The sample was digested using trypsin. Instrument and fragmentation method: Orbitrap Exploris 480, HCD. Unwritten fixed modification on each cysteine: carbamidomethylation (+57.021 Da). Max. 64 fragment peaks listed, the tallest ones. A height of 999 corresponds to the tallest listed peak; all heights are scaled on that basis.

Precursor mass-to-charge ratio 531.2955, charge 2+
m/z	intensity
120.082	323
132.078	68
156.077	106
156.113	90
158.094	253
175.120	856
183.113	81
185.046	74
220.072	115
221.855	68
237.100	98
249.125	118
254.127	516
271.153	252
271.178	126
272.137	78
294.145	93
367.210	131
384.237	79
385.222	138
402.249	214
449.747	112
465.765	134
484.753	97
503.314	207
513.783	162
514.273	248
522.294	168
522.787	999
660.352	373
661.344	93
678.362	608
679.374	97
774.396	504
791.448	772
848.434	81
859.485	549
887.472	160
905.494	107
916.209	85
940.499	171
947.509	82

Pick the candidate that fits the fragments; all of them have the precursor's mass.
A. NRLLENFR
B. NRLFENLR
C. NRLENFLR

B
Matched b and y ions: 6 for A, 9 for B and 7 for C.

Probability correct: 95%
Fragment ions:
| m/z | ion |
|---|---|
| 175.12 | y1 |
| 402.25 | y3 |
| 678.36 | y5 |
| 791.45 | y6 |
| 271.15 | b2 |
| 384.24 | b3 |
| 660.35 | b5 |
| 774.40 | b6 |
| 887.47 | b7 |
| 158.09 | y1-NH3 |
| 271.18 | y2-NH3 |
| 385.22 | y3-NH3 |
| 465.77 | y7-NH3++ |
| 254.13 | b2-NH3 |
| 367.21 | b3-NH3 |
| 859.49 | a7 |
| 522.29 | precursor-H2O++ |
| 522.79 | precursor-NH3++ |
| 120.08 | imm(F) |